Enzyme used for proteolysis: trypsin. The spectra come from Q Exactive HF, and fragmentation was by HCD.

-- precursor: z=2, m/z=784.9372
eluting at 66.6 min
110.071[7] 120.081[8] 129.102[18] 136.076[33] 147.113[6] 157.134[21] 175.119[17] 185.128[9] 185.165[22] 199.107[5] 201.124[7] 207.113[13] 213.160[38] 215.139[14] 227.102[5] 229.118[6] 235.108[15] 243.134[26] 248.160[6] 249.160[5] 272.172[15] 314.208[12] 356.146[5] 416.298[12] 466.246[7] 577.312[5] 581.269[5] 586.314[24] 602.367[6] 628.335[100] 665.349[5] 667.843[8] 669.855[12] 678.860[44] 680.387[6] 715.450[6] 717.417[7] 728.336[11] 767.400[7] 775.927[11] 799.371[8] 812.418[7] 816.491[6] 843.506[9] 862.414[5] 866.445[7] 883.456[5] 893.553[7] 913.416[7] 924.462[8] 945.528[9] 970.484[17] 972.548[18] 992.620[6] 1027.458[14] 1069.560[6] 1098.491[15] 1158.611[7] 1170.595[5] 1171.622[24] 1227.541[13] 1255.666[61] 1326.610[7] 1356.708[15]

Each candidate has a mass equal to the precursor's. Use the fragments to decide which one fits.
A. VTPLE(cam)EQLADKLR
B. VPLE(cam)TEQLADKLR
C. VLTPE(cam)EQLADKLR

Candidate C. How many b and y ions does each candidate match? 8 for A, 6 for B and 13 for C.

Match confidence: 90%
Peak labels: 157.134: internal LA-28, 175.119: y1, 185.128: internal LA, 185.165: a2, 199.107: internal TP, 213.160: b2, 215.139: internal LT, 314.208: b3, 416.298: y3, 602.367: y5, 628.335: y10(2+), 669.855: y11-18(2+), 678.860: y11(2+), 715.450: y6, 775.927: parent-18(2+), 843.506: y7, 972.548: y8, 1158.611: y9, 1255.666: y10, 1356.708: y11